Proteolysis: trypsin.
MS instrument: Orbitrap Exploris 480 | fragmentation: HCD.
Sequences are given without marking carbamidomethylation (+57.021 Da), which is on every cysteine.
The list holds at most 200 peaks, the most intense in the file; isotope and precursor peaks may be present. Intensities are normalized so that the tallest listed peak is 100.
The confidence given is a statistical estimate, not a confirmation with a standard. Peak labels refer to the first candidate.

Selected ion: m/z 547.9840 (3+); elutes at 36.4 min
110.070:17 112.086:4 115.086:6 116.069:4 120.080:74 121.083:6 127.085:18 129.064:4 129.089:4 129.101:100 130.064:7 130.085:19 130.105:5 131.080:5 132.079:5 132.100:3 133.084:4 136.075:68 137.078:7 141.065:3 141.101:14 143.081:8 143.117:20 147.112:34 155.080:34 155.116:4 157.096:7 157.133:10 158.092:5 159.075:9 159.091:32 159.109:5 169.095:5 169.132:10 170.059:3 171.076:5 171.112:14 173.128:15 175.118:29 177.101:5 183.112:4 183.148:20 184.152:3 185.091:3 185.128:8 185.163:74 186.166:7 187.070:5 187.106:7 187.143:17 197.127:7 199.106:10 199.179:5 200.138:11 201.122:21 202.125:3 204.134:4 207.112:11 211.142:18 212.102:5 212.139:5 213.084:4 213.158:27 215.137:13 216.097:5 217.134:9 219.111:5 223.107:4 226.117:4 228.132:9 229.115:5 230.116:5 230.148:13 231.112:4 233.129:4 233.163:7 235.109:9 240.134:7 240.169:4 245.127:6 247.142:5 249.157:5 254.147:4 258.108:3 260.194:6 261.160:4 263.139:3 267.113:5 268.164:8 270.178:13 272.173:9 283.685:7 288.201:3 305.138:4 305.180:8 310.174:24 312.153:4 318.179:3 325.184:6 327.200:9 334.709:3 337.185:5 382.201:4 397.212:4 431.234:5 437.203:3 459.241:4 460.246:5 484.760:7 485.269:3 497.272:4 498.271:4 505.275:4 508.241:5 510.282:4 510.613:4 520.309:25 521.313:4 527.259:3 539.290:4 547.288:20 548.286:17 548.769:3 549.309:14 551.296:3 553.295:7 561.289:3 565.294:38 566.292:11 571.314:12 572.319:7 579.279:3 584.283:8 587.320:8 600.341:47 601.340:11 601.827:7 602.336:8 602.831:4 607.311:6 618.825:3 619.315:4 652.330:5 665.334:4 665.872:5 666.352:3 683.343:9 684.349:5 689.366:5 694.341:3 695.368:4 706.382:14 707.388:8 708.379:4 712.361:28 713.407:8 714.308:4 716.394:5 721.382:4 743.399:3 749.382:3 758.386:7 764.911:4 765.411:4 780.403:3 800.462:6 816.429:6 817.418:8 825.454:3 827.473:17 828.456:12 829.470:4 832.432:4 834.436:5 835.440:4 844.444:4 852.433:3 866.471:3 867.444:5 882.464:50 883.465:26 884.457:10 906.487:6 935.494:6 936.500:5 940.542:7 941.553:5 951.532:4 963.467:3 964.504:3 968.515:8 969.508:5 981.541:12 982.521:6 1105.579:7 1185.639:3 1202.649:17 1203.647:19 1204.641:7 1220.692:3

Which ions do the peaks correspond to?
m/z 147.112: y1 +K
m/z 310.174: y2 +Y
m/z 520.309: y4 +PI
m/z 706.382: y5 +W
m/z 834.436: y6 +Q
m/z 935.494: y7 +T
m/z 553.295: y9++ +GL
m/z 1202.649: y10 +P
m/z 601.827: y10++
m/z 665.872: y11++ +K
m/z 716.394: y12++ +T
m/z 510.282: y13+++ +P
m/z 211.142: b2 +LP
m/z 129.101: y1-H2O
m/z 130.085: y1-NH3
m/z 689.366: y5-NH3
m/z 817.418: y6-NH3
m/z 459.241: y7-H2O++
m/z 183.148: a2
m/z 268.164: internal PGL
m/z 327.200: internal PTK
m/z 683.343: internal PGLTQW
m/z 136.075: immonium Y
m/z 159.091: immonium W
m/z 130.105: y1-H2O M+1
m/z 137.078: immonium Y M+1
m/z 184.152: a2 M+1
m/z 510.613: y13+++ M+1
m/z 521.313: y4 M+1
m/z 684.349: internal PGLTQW M+1
m/z 707.388: y5 M+1
m/z 835.440: y6 M+1
m/z 936.500: y7 M+1
m/z 1203.647: y10 M+1
m/z 1204.641: y10 M+2

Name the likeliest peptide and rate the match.
LPTKPGLTQWPIYK - very high, 99%